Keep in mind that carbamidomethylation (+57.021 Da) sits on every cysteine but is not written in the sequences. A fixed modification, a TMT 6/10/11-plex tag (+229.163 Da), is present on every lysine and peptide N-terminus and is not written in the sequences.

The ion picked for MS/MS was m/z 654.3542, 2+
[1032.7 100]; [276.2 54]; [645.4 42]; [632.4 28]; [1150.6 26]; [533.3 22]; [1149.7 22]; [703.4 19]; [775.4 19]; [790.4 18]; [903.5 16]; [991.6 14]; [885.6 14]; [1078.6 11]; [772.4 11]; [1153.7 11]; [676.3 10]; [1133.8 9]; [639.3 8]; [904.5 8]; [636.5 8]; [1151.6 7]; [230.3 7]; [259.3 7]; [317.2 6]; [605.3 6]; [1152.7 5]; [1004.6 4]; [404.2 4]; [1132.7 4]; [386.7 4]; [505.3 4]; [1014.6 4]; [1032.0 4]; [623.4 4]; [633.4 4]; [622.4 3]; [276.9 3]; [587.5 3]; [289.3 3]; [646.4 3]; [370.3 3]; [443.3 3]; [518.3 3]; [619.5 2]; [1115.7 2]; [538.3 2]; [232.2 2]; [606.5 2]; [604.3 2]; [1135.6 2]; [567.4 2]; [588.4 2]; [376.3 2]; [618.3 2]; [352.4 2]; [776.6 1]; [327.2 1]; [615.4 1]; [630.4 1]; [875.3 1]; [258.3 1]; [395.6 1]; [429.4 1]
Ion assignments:
- 276.2: y2+
- 289.3: a1+
- 317.2: b1+
- 404.2: b2+
- 505.3: a3+
- 518.3: y4+
- 533.3: b3+
- 605.3: y5+
- 606.5: y5+ isotope
- 632.4: b4+
- 633.4: b4+ isotope
- 645.4: prec-H2O++
- 676.3: y6+
- 703.4: b5+
- 772.4: b6-H2O+
- 775.4: y7+
- 790.4: b6+
- 885.6: b7-H2O+
- 903.5: b7+
- 991.6: y9+
- 1004.6: a8+
- 1014.6: b8-H2O+
- 1032.7: b8+
- 1115.7: b9-H2O+
- 1133.8: b9+
Hits:
#1 SSEVASLETR: near certain, 99%
PTMs: only the fixed ones | Molecular formula: C51[13C]4H95N14[15N]O21 | Matched intensity: 70% | Backbone bonds with an ion: 9 of 9 | Protein match: Transmembrane protein 231 (PAPYR_1849, A0ABQ8UVF8) | Precursor neutral mass: 1306.694 Da | Order taken from the database: none

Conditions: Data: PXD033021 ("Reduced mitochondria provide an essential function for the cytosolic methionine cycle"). Organism(s): Paratrimastix pyriformis. Recorded for this sample: material: cells; tmt channels: differential centrifugation subcellular fractions (LOPIT). Protease: trypsin. Instrument: Orbitrap Fusion; fragmentation: CID. Expect fragment mass errors of up to 0.5 m/z.